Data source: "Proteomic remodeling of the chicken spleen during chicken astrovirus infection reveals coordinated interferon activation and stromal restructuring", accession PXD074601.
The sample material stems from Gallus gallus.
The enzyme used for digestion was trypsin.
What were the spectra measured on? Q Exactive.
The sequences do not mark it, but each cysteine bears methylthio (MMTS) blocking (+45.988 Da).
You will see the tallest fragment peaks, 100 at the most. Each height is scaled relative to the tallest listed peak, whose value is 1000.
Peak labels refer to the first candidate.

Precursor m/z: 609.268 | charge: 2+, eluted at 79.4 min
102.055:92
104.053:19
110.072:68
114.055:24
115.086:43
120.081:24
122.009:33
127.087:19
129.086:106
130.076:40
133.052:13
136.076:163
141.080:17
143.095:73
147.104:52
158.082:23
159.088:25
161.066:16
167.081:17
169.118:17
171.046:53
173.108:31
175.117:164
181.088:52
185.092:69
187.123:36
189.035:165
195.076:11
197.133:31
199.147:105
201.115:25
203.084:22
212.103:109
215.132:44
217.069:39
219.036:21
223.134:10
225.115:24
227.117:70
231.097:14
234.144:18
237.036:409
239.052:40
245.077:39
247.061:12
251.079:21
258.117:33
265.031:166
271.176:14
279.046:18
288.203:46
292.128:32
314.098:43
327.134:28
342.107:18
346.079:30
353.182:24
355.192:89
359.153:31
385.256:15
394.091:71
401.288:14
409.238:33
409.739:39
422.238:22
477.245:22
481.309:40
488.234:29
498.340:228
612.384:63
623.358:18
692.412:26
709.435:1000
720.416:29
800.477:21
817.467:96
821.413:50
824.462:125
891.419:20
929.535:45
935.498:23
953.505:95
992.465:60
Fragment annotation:
102.055	imm(E)
175.117	y1
212.103	int. PN
237.036	a2
245.077	int. ED
265.031	b2
271.176	y2-NH3
279.046	int. CE
288.203	y2
401.288	y3
422.238	int. PNPL
481.309	y4-NH3
498.340	y4
612.384	y5
692.412	y6-NH3
709.435	y6
824.462	y7
935.498	y8-H2O
953.505	y8
Best hit: DCEDPNPLIR [secure, 99%]
Modifications: only the fixed ones
Elemental formula: C49H80N14O18S2
Intensity explained: 51%
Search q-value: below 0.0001
Measured neutral mass: 1216.521 Da
Order not shown by the fragments: D1-C2